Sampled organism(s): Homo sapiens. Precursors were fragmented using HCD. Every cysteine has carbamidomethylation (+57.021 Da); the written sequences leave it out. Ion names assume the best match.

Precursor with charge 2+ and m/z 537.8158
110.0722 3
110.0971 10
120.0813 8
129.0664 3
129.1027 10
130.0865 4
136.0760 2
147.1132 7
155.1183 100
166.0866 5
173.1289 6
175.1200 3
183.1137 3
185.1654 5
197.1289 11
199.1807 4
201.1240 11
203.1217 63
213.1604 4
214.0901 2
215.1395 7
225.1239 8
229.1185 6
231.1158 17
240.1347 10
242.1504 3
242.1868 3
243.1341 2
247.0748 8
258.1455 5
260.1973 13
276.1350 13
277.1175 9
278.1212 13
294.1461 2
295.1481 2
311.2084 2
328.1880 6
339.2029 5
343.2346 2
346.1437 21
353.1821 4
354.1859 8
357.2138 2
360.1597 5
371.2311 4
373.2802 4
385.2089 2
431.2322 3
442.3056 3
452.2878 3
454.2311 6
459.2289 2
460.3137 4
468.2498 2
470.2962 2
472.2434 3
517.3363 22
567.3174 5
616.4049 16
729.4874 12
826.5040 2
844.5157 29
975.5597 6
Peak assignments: 147.1132 -> y1 +K; 260.1973 -> y2 +L; 373.2802 -> y3 +I; 460.3137 -> y4 +S; 517.3363 -> y5 +G; 616.4049 -> y6 +V; 729.4874 -> y7 +L; 844.5157 -> y8 +D; 975.5597 -> y9 +M; 231.1158 -> b2 +VM; 346.1437 -> b3 +D; 459.2289 -> b4 +L; 129.1027 -> y1-H2O; 130.0865 -> y1-NH3; 242.1868 -> y2-H2O; 442.3056 -> y4-H2O; 826.5040 -> y8-H2O; 203.1217 -> a2; 431.2322 -> a4; 240.1347 -> GSI-H2O internal; 258.1455 -> GSI internal; 328.1880 -> DLV internal; 357.2138 -> LVGS internal; 360.1597 -> MDL internal; 371.2311 -> GSIL internal; 385.2089 -> DLVG internal
Ranking: {"VMDLVGSILK": "99%"}
Chemical formula: C48H87N11O14S
Calculated mass: 1073.6155 Da
Mass error: +1.5 ppm
Protein's organism: Homo sapiens
Residues whose order the peaks leave open: none